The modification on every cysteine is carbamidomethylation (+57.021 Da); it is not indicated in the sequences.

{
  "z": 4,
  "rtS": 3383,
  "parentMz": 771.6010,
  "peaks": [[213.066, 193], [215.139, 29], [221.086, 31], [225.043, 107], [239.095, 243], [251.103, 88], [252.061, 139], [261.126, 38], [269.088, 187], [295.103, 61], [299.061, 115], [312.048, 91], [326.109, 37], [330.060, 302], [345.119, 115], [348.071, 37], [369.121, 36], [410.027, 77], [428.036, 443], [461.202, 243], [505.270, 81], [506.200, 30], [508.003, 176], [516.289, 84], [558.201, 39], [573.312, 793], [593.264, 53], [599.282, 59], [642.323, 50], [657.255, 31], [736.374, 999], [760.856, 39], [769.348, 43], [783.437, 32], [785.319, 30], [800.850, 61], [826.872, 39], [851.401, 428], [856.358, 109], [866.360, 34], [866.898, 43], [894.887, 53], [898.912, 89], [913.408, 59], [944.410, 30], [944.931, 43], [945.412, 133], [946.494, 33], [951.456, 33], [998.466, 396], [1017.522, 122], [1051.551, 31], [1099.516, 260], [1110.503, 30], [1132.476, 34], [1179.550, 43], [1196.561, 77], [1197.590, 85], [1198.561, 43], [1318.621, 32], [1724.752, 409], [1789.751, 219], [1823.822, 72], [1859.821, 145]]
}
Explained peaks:
  736.374 y6+
  573.312 y5+
  851.401 y7+
  1724.752 b16-CH4SO+
  998.466 y8+
  1099.516 y9+
  461.202 int PTFD
  856.358 b8+
  516.289 y4+
  1196.561 y10+
  1823.822 b17-CH4SO+
  800.850 b14++
  593.264 b6-CH4SO+
  894.887 b16++
  866.898 y15-NH3++
  1179.550 y10-NH3+
  558.201 b5+
  261.126 int M(ox)L
  866.360 b15++
  657.255 b6+
  785.319 b7+
  944.410 b17++
Candidate sequences: {"SM(ox)ADHVQAM(ox)LAFHEMGVPTFDYGNNIR": "probable, 95%"}
PTMs: oxidation on M2 and oxidation on M9
Monoisotopic mass: 3082.3735 Da
Precursor error: +0.4 ppm
Residues whose order the peaks leave open: S1-H5, M9-E14, N24-R27

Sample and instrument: Peptides were generated by digestion with trypsin.